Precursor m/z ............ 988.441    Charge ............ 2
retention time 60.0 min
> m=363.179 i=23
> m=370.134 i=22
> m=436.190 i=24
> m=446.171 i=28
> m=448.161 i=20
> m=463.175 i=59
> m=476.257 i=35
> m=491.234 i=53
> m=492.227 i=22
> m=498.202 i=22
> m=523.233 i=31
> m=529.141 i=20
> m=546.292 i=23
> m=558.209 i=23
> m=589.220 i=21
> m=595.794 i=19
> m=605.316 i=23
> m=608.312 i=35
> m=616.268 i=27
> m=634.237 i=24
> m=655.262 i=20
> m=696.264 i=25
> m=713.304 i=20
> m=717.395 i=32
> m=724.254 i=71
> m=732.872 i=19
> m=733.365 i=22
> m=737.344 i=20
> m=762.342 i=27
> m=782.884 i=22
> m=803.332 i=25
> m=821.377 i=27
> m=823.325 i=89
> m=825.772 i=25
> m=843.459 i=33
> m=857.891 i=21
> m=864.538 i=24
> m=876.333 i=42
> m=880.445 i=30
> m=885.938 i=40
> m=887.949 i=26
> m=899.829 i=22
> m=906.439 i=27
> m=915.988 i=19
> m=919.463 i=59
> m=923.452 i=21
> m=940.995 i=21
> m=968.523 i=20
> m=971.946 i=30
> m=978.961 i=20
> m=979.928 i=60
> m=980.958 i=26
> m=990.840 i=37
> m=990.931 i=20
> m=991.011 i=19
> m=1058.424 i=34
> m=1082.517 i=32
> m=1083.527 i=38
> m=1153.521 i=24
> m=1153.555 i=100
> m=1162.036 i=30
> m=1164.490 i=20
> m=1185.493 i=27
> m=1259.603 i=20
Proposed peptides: {"FDEATC(cam)VAYSDLIQMGR": "almost certain"}
PTMs: carbamidomethylation on C6
Formula: C84H130N22O29S2
Calculated mass: 1974.8815 Da
Matched intensity: 35%
Bond coverage: 8 of 16
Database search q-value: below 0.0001
Order taken from the database: F1-A4, T5-C6, S10-D11, M15-R17
Matched peaks: y3+ 363.179 | b4+ 463.175 | y4+ 491.234 | a6+ 696.264 | y6+ 717.395 | b6+ 724.254 | b7+ 823.325 | b8-H2O+ 876.333 | y8+ 919.463 | prec-NH3++ 979.928 | y9+ 1082.517 | y9+ isotope 1083.527 | y10+ 1153.555

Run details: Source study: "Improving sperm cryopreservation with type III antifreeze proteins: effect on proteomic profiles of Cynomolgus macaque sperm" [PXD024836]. Sample details: organism: Macaca fascicularis; material: sperm. Digested with trypsin. Mass spectrometer: timsTOF Pro.